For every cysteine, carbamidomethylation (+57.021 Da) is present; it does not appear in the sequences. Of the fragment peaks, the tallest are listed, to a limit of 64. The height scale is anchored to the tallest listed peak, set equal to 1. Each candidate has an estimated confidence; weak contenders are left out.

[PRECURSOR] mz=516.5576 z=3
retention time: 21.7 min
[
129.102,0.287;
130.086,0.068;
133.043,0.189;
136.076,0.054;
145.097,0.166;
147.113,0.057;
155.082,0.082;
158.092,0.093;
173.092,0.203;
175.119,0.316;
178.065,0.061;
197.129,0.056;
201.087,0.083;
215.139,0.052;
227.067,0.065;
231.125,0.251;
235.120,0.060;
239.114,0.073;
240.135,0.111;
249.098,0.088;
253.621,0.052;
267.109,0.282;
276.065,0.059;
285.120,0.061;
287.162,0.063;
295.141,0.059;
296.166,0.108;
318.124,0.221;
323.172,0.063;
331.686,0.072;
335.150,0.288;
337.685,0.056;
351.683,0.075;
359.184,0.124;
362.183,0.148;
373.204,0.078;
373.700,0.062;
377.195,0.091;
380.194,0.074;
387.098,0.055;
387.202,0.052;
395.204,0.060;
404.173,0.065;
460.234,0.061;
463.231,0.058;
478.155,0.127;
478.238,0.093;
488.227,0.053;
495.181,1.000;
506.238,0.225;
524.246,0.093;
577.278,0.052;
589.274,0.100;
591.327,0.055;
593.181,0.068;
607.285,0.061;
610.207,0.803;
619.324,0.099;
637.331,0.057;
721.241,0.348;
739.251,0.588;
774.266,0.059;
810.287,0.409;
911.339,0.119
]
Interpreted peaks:
- y1 +R, 175.119
- y2 +C, 335.150
- y3 +C, 495.181
- y4 +D, 610.207
- y5 +E, 739.251
- y6 +A, 810.287
- y7 +T, 911.339
- b3 +EKH, 395.204
- b4 +E, 524.246
- b5 +L, 637.331
- y1-NH3, 158.092
- y2-NH3, 318.124
- y3-NH3, 478.155
- y4-NH3, 593.181
- y5-H2O, 721.241
- b2-H2O, 240.135
- b3-H2O, 377.195
- b4-H2O, 506.238
- b4-H2O(2+), 253.621
- b5-H2O, 619.324
- internal TA-CO, 145.097
- internal TA-H2O, 155.082
- internal TA, 173.092
- internal LT-H2O, 197.129
- internal AE, 201.087
- internal LT, 215.139
- internal HE-CO, 239.114
- internal HE-H2O, 249.098
- internal HE, 267.109
- internal DC, 276.065
- internal HEL-H2O, 362.183
- internal HEL, 380.194
- Imm-C(cam), 133.043
Peptide: EKHELTAEDCCR
Probability: 99%
PTMs: only the fixed ones | Calculated mass: 1546.6504 Da | Mass error: +0.4 ppm | Share of listed intensity explained: 73% | Bond coverage: 9 of 11 | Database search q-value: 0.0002 | From protein: Oligoendopeptidase F, putative (TDE_2001, Q73L64) | Taxon: Treponema denticola | Measured neutral mass: 1546.651 Da

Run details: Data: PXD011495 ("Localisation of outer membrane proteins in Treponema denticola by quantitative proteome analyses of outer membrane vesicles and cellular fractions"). Sample: Treponema denticola ATCC 35405. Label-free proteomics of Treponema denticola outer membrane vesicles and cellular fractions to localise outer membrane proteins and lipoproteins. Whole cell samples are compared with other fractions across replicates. Experimental condition: strain: ATCC 35405. Cleavage enzyme: trypsin. For these measurements the instrument was Q Exactive.